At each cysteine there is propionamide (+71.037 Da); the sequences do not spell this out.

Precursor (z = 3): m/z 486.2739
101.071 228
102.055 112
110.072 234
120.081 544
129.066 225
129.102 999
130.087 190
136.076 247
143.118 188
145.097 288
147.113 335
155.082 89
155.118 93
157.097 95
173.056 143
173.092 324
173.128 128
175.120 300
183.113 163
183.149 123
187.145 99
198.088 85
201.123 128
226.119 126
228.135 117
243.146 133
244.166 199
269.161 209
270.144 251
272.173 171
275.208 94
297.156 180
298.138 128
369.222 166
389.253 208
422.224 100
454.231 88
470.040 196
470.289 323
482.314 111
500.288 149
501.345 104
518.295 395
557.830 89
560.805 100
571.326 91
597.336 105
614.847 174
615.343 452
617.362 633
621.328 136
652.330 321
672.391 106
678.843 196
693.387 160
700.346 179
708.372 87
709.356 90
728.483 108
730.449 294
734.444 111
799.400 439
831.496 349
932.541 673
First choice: AGVN[Ammonia-loss]TVTTLVENKK - 70%; or something unlisted - 30%
Precursor neutral mass: 1455.800 Da
Fragment matches: 147.113 y1 | 275.208 y2 | 389.253 y3 | 518.295 y4 | 617.362 y5 | 730.449 y6 | 831.496 y7 | 932.541 y8 | 615.343 y11 2+ | 693.387 y13 2+ | 129.066 b2 | 228.135 b3 | 129.102 y1-H2O | 130.087 y1-NH3 | 500.288 y4-H2O | 557.830 y10-H2O 2+ | 709.356 b8-H2O | 101.071 a2 | 298.138 int(VN[Ammonia-loss]T) | 102.055 Imm-E

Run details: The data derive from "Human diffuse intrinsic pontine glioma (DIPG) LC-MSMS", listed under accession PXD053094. organism=Homo sapiens. Experimental condition: material: anti-Flag immunoprecipitate from whole-cell lysate; extract: Flag affinity pull-down, SDS-PAGE gel bands. The protease used was trypsin. These are HCD spectra acquired on Q Exactive HF.